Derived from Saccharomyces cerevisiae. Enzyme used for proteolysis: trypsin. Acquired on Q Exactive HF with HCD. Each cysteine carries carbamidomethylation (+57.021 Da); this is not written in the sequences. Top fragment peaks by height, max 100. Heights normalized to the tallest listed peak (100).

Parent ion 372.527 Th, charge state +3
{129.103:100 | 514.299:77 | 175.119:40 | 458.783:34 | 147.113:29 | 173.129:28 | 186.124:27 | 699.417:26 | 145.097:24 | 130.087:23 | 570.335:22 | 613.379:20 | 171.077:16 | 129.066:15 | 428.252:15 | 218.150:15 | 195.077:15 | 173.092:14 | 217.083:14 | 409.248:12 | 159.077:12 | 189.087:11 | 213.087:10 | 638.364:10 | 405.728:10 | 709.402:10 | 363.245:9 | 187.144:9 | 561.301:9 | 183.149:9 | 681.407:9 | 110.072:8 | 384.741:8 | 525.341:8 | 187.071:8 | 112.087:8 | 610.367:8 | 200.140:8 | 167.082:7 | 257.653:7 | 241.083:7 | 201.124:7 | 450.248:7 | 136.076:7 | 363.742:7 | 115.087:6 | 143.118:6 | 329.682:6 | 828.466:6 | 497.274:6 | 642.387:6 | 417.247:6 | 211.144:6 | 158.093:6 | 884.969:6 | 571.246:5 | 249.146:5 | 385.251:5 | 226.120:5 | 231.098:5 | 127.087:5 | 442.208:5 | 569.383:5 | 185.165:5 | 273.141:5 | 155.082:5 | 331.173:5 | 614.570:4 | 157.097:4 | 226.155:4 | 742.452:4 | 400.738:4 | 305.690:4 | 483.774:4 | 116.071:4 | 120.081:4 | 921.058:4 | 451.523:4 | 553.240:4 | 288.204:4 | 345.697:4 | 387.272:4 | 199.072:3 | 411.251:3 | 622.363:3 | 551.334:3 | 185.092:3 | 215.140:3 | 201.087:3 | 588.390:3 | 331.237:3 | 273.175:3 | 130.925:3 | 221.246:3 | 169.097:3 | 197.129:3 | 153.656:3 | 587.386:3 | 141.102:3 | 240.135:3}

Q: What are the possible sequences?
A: TDAEGKPLER, probability 99%

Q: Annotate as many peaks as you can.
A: 112.087 immonium R-NH3, 158.093 y1-NH3, 175.119 y1, 189.087 a2, 199.072 b2-H2O, 217.083 b2, 257.653 y4(2+), 405.728 y7-H2O(2+), 417.247 y3, 450.248 y8(2+), 497.274 y4-NH3, 514.299 y4, 681.407 y6-H2O, 699.417 y6, 828.466 y7

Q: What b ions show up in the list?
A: b2.

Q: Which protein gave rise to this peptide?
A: Elongation factor 2 (EFT1, P32324), residues 262 to 271.